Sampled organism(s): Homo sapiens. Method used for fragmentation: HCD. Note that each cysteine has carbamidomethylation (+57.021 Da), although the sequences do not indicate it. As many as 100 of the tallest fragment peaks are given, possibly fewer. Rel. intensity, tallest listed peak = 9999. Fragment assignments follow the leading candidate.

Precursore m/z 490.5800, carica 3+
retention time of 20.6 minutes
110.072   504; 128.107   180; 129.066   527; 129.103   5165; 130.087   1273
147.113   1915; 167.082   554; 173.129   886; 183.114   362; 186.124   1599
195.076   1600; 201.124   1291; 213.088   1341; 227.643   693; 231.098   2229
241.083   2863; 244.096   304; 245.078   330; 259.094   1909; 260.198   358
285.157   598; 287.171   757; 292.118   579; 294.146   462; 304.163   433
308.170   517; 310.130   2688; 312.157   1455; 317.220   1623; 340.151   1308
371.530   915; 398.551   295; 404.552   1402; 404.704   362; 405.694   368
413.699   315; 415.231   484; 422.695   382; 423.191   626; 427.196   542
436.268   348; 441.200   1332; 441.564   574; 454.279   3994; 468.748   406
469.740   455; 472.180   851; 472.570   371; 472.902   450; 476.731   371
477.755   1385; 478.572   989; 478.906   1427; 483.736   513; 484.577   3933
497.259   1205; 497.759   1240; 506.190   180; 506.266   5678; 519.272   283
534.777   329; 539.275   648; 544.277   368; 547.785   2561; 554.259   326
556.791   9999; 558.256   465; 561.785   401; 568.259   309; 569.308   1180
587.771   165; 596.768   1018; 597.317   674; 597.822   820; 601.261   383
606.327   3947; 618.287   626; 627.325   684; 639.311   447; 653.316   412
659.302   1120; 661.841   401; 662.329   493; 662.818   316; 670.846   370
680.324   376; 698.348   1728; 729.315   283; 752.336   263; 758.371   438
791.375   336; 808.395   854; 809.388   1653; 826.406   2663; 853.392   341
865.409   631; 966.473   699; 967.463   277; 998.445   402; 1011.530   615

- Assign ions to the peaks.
  147.113 y1+ +K | 260.198 y2+ +I | 317.220 y3+ +G | 454.279 y4+ +H | 227.643 y4++ | 569.308 y5+ +D | 285.157 y5++ | 698.348 y6+ +E | 826.406 y7+ +Q | 477.755 y8++ +K | 1011.530 y9+ +G | 506.266 y9++ | 556.791 y10++ +T | 371.530 y10+++ | 606.327 y11++ +V | 404.552 y11+++ | 670.846 y12++ +E | 259.094 b2+ +EE | 129.103 y1-H2O+ | 130.087 y1-NH3+ | 436.268 y4-H2O+ | 808.395 y7-H2O+ | 809.388 y7-NH3+ | 404.704 y7-H2O++ | 468.748 y8-H2O++ | 497.259 y9-H2O++ | 547.785 y10-H2O++ | 597.317 y11-H2O++ | 661.841 y12-H2O++ | 662.329 y12-NH3++ | 241.083 b2-H2O+ | 340.151 b3-H2O+ | 441.200 b4-H2O+ | 998.445 b9-H2O+ | 568.259 b10-H2O++ | 596.768 b11-H2O++ | 653.316 b12-H2O++ | 231.098 a2+ | 484.577 prec-H2O+++ | 173.129 int VT-CO | 183.114 int VT-H2O | 186.124 int GK | 201.124 int VT | 245.078 int ED | 287.171 int TGK | 308.170 int HGI | 415.231 int TGKQ | 110.072 immonium H | 497.759 y9-H2O++ M+1 | 597.822 y11-H2O++ M+1

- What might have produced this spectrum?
  EEVTGKQEDHGIK
P(correct): 99%